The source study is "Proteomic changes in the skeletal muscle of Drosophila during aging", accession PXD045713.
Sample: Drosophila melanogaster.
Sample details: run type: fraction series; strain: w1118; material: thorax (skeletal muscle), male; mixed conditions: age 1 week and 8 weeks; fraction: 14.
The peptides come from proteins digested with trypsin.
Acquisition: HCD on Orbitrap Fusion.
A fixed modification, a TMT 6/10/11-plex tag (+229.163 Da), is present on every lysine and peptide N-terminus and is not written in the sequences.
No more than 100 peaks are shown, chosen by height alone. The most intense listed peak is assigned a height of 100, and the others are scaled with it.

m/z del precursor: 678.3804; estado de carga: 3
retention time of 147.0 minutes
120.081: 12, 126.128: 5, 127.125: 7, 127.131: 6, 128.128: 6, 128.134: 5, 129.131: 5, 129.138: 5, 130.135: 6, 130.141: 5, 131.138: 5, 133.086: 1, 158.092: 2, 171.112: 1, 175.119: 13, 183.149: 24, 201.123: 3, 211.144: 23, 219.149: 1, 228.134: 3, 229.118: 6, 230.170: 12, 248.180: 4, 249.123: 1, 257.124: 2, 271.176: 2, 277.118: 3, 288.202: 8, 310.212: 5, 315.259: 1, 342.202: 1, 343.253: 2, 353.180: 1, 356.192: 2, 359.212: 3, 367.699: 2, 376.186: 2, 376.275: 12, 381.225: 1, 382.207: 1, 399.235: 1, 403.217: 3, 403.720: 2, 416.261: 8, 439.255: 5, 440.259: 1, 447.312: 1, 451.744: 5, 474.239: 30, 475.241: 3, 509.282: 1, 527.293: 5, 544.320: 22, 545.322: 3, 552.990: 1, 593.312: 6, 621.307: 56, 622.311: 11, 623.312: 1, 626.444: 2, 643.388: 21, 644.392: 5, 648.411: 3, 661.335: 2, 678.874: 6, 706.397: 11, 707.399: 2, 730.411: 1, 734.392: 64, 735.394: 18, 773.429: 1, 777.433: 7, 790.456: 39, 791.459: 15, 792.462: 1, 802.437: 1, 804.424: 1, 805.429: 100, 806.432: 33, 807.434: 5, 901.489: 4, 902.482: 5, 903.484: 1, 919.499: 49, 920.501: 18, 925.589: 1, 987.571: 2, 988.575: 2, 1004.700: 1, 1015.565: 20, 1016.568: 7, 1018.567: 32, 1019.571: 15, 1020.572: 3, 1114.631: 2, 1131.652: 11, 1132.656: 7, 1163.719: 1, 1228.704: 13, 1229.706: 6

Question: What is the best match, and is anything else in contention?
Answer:
1) EDFLAPLVEFVQQLR - 99%

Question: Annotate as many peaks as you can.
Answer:
imm F: 120.081
tag reporter: 126.128
tag reporter: 127.125
tag reporter: 127.131
tag reporter: 128.128
tag reporter: 128.134
tag reporter: 129.131
tag reporter: 129.138
tag reporter: 130.135
tag reporter: 130.141
tag reporter: 131.138
y1-NH3: 158.092
y1: 175.119
int. PL-CO: 183.149
int. VE-CO: 201.123
int. PL: 211.144
int. VQ: 228.134
int. VE: 229.118
cleaved tag: 230.170
int. EF-CO: 249.123
int. QQ: 257.124
y2-NH3: 271.176
int. EF: 277.118
y2: 288.202
int. PLV: 310.212
int. LVE: 342.202
int. VQQ: 356.192
b1: 359.212
int. DFL: 376.186
y3-NH3: 399.235
y3: 416.261
int. PLVE: 439.255
int. PLVE 13C: 440.259
y7-NH3^2: 451.744
b2: 474.239
b2 13C: 475.241
y4-NH3: 527.293
y4: 544.320
y4 13C: 545.322
a3: 593.312
b3: 621.307
b3 13C: 622.311
b3 13C2: 623.312
y5: 643.388
y5 13C: 644.392
a4: 706.397
a4 13C: 707.399
b4: 734.392
b4 13C: 735.394
y6-NH3: 773.429
a5: 777.433
y6: 790.456
y6 13C: 791.459
y6 13C2: 792.462
b5: 805.429
b5 13C: 806.432
b5 13C2: 807.434
y7-H2O: 901.489
b6: 902.482
b6 13C: 903.484
y7: 919.499
y7 13C: 920.501
a7: 987.571
a7 13C: 988.575
b7: 1015.565
b7 13C: 1016.568
y8: 1018.567
y8 13C: 1019.571
y8 13C2: 1020.572
b8: 1114.631
y9: 1131.652
y9 13C: 1132.656
y10: 1228.704
y10 13C: 1229.706

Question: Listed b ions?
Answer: b1, b2, b3, b4, b5, b6, b7 and b8.

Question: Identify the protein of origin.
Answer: FI07760p (B5RJ80), residues 268 to 282; number of other genes with the same peptide: 2.

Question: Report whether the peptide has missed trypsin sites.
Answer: Zero.